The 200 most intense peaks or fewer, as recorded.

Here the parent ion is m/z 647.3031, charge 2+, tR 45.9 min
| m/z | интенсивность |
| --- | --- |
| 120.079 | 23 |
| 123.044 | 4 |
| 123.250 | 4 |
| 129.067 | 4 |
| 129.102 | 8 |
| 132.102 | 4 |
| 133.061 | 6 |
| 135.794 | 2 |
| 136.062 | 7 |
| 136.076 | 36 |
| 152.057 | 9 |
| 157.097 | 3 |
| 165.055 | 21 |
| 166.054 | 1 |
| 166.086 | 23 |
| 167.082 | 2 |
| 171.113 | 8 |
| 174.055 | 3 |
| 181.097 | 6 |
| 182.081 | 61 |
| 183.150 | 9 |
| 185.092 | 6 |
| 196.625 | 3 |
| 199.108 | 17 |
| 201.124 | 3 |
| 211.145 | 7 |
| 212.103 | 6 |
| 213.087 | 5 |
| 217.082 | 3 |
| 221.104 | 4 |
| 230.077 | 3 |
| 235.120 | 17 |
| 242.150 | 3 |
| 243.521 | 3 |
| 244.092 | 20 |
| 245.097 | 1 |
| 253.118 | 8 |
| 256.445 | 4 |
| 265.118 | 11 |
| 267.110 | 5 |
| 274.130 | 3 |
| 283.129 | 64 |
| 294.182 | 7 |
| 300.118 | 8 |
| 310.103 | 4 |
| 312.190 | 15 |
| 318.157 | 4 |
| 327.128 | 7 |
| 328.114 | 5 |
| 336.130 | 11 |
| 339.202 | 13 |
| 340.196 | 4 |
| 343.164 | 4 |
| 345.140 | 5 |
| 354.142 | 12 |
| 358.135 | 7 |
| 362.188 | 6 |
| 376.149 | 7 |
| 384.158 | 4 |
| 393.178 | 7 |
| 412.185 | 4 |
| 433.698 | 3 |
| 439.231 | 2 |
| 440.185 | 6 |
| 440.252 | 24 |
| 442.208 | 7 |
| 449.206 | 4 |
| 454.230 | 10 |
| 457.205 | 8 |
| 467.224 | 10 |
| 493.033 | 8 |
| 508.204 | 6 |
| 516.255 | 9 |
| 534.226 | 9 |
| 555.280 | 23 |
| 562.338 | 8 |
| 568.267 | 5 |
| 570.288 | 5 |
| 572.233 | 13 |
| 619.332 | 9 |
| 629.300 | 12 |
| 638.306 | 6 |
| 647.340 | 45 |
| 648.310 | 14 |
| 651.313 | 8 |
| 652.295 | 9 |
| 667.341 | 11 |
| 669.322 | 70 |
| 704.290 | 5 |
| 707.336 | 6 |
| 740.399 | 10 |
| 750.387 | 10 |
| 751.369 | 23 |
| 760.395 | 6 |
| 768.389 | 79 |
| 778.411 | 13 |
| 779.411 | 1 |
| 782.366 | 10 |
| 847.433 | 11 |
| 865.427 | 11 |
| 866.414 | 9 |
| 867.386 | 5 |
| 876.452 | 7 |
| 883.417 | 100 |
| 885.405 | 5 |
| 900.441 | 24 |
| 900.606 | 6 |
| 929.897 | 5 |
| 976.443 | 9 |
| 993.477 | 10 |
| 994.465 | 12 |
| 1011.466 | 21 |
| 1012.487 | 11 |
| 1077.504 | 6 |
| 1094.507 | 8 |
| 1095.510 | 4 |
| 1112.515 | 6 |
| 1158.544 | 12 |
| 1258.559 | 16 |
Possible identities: {"TPIQDNVDQTY": "95%"}
Chemical formula: C55H84N14O22 | Explained intensity: 55% | Backbone bonds with an ion: 9 of 10 | Taxon: Homo sapiens | Precursor neutral mass: 1292.592 Da
Ions assigned: 182.081 y1; 283.129 y2; 199.108 b2; 312.190 b3; 440.252 b4; 555.280 b5; 669.322 b6; 768.389 b7; 883.417 b8; 1011.466 b9; 1112.515 b10; 265.118 y2-H2O; 393.178 y3-H2O; 508.204 y4-H2O; 181.097 b2-H2O; 294.182 b3-H2O; 651.313 b6-H2O; 652.295 b6-NH3; 750.387 b7-H2O; 751.369 b7-NH3; 993.477 b9-H2O; 1094.507 b10-H2O; 171.113 a2; 740.399 a7; 638.306 prec-H2O++; 183.150 int(PI-CO); 211.145 int(PI); 230.077 int(DN); 242.150 int(IQ); 244.092 int(QD); 327.128 int(DQT-H2O); 339.202 int(PIQ); 343.164 int(VDQ); 345.140 int(DQT); 358.135 int(QDN); 454.230 int(PIQD); 457.205 int(QDNV); 667.341 int(PIQDNV); 136.076 imm(Y); 245.097 int(QD) isotope; 1095.510 b10-H2O isotope

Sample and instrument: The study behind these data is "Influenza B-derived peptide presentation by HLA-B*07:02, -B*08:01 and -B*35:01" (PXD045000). The analysed material came from Homo sapiens. Conditions of this sample: strain: C1R.B*35:01; material: B-lymphoblastoid cells; genotype: transfected with HLA-B*35:01; treatment: uninfected; extract: HLA class I peptides immunopurified with W6/32 antibody; fraction: pool 1. These peptides were analyzed without prior protease digestion. Measured on Q Exactive.